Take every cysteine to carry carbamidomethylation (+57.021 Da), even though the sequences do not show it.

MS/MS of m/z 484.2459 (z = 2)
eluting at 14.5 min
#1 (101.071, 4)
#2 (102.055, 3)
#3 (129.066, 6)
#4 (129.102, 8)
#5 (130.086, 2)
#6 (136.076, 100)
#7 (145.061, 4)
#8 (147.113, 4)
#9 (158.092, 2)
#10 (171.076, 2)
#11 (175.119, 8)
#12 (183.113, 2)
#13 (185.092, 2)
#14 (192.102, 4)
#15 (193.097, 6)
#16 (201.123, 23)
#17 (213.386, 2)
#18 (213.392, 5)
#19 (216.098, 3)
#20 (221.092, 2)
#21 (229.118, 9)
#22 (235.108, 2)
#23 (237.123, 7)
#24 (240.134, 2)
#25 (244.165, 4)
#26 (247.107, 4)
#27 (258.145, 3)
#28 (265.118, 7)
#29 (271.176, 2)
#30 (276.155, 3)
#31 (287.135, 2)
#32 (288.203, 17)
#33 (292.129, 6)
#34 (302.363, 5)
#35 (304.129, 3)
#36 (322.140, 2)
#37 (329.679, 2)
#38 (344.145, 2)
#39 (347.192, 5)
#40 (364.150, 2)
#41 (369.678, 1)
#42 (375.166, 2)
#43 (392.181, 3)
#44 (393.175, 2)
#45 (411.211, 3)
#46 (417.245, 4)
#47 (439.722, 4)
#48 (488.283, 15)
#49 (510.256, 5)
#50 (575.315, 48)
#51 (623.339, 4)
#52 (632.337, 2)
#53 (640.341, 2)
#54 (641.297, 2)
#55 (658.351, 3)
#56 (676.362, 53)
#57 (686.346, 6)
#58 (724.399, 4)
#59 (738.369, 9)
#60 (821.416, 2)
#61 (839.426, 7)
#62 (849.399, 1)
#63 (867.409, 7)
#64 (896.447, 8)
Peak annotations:
mz,ion
175.119,y1 +R
288.203,y2 +L
417.245,y3 +E
488.283,y4 +A
575.315,y5 +S
676.362,y6 +T
839.426,y7 +Y
896.447,y8 +G
129.066,b2 +AG
292.129,b3 +Y
393.175,b4 +T
158.092,y1-NH3
271.176,y2-NH3
658.351,y6-H2O
329.679,y6-H2O²⁺
821.416,y7-H2O
411.211,y7-H2O²⁺
439.722,y8-H2O²⁺
375.166,b4-H2O
101.071,a2
193.097,internal GY-CO
221.092,internal GY
237.123,internal YT-CO
247.107,internal YT-H2O
265.118,internal YT
304.129,internal GYT-H2O
322.140,internal GYT
102.055,imm. E
136.076,imm. Y
Likeliest peptide: AGYTSAELR
Reliability: confident, 99%
Other contenders: n/a
Theoretical neutral mass: 966.4771 Da
Error: +0.2 ppm
Backbone bonds with an ion: 8 of 8

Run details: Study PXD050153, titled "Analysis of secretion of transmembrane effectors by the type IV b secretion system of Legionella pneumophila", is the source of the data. The sample analysed here came from Legionella pneumophila. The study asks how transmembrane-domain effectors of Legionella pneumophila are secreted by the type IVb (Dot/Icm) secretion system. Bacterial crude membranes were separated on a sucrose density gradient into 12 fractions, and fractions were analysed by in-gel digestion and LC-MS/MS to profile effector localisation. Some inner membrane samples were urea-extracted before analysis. Proteins were proteolysed with trypsin. These are HCD spectra acquired on Q Exactive.